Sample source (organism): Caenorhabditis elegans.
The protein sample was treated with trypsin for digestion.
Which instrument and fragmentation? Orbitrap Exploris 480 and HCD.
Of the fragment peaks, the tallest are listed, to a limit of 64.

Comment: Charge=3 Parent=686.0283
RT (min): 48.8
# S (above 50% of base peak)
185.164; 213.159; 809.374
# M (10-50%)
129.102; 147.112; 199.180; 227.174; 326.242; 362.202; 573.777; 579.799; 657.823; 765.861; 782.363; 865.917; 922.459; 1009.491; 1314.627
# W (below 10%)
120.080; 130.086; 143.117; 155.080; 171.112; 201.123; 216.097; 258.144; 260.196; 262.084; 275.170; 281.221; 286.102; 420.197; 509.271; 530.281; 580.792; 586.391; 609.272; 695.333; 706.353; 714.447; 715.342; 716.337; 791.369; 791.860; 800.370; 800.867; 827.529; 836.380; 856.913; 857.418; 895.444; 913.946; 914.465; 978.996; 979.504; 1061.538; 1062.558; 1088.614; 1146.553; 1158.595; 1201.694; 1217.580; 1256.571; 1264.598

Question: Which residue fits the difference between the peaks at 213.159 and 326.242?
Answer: Peak-to-peak difference 113.083; matches leucine or isoleucine (L/I), residue mass 113.084.

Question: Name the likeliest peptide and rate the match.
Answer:
- VLLISTDPAHNISDAFSQK	almost certain

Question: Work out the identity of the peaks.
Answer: immonium F = 120.080; y1-H2O = 129.102; y1-NH3 = 130.086; y1 = 147.112; a2 = 185.164; int(LL-CO) = 199.180; int(IS) = 201.123; b2 = 213.159; int(SQ) = 216.097; int(LL) = 227.174; y2-NH3 = 258.144; y2 = 275.170; b3 = 326.242; y3 = 362.202; int(PAHN) = 420.197; y4 = 509.271; y10++ = 573.777; y12++ = 657.823; y6 = 695.333; y13++ = 715.342; y14++ = 765.861; y7 = 782.363; y15-H2O++ = 800.370; y15-NH3++ = 800.867; y15++ = 809.374; y16-H2O++ = 856.913; y16-H2O++ iso1 = 857.418; y16++ = 865.917; y8 = 895.444; y17-NH3++ = 913.946; y17++ = 922.459; y18++ = 978.996; y18++ iso1 = 979.504; y9 = 1009.491; y10 = 1146.553; y11 = 1217.580; y12 = 1314.627

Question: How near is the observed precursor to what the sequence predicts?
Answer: That is an error of -0.3 ppm, since the calculated m/z is 686.0285.

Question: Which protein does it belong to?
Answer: ATPase asna-1 (asna-1, P30632), residues 49 to 67.

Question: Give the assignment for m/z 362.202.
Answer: The peak at m/z 362.202 belongs to y3, i.e. the last 3 residues (SQK), charge 1+.

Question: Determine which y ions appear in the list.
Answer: y1, y2, y3, y4, y6, y7, y8, y9, y10, y11, y12, y13, y14, y15, y16, y17 and y18.